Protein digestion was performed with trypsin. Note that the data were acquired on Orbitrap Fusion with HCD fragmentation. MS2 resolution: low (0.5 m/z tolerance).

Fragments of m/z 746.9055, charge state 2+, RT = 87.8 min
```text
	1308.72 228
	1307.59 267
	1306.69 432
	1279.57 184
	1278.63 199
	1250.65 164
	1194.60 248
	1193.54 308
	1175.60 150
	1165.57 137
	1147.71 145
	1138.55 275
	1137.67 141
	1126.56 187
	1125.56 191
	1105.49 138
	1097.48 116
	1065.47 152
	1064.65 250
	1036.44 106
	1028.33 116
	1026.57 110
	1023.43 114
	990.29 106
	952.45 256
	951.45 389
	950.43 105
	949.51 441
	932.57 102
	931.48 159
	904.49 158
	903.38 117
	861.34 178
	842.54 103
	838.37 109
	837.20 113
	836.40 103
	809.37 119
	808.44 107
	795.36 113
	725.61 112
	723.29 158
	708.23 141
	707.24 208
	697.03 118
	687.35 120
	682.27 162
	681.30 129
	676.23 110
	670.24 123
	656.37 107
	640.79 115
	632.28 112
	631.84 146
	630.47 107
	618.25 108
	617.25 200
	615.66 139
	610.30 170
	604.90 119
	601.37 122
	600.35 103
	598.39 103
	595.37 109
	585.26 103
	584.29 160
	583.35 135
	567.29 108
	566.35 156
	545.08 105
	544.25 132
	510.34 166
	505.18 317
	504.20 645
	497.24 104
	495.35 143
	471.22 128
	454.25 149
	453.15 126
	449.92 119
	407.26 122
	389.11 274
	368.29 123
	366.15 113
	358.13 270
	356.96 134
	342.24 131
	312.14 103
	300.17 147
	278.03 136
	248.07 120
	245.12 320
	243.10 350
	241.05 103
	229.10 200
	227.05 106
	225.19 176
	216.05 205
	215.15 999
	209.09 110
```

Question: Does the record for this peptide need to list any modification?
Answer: No modifications to list.

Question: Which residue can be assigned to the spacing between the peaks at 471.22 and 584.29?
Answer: Measured gap 113.07 versus residue mass 113.08: a match to leucine or isoleucine (L/I).

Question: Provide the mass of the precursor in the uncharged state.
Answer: First m/z − 1.00728, then × 2: 1491.796 Da.

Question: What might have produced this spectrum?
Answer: EILDLLDHPFLPA
How sure: very high

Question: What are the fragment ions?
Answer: [(300.17, "y3"), (544.25, "y5"), (681.30, "y6"), (1137.67, "y10"), (1250.65, "y11"), (243.10, "b2"), (471.22, "b4"), (584.29, "b5"), (949.51, "b8"), (1193.54, "b10"), (1306.69, "b11"), (225.19, "b2-H2O"), (453.15, "b4-H2O"), (566.35, "b5-H2O"), (931.48, "b8-H2O"), (1175.60, "b10-H2O"), (215.15, "a2"), (932.57, "b8-H2O isotope"), (950.43, "b8 isotope"), (1194.60, "b10 isotope"), (1307.59, "b11 isotope")]